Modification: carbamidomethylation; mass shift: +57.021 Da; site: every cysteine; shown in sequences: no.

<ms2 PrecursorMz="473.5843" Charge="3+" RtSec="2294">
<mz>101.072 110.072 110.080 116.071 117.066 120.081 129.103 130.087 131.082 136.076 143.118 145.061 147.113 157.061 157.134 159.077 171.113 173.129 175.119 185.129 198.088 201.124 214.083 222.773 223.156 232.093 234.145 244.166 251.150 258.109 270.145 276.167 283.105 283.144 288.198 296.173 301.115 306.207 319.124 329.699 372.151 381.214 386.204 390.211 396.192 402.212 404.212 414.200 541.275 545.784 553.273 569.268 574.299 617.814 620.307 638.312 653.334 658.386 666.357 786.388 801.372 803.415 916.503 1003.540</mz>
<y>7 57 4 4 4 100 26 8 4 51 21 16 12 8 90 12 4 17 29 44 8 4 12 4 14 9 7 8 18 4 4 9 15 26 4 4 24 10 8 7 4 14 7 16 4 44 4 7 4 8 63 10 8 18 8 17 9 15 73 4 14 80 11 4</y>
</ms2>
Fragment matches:
y_1	175.119
y_2	276.167
y_3	390.211
y_4	553.273
y_5	666.357
y_6	803.415
y_6++	402.212
y_7	916.503
y_8	1003.540
y_9++	545.784
y_10++	574.299
y_11++	617.814
y_12++	653.334
b_2	185.129
y_6-NH3	786.388
a_2	157.134
a_3	244.166
internal-SG-CO	117.066
internal-AS-CO	131.082
internal-SG	145.061
internal-AS	159.077
internal-SI-CO	173.129
internal-SI	201.124
internal-SGS-H2O	214.083
internal-IH-CO	223.156
internal-SGS	232.093
internal-IH	251.150
internal-SGSS	319.124
imm(H)	110.072
imm(Y)	136.076
Candidates:
1. LASGSSIHLYNTR (0.99)
Modified residues: none
Calculated mass: 1417.7314 Da
Precursor error: -0.2 ppm
Explained intensity: 64%
Bond coverage: 12 of 12
Protein match: Transducin beta-like protein 2 (TBL2, Q9Y4P3)
Location: 348-360
Species: Homo sapiens
Order taken from the database: none

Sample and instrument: The origin of the sample is Homo sapiens. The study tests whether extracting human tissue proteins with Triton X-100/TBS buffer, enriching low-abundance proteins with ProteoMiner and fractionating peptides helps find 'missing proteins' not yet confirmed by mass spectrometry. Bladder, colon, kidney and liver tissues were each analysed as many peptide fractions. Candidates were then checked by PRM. The sample: material: colon tissue; method: LC-MS/MS, Q Exactive HF. MS/MS fragmentation: HCD.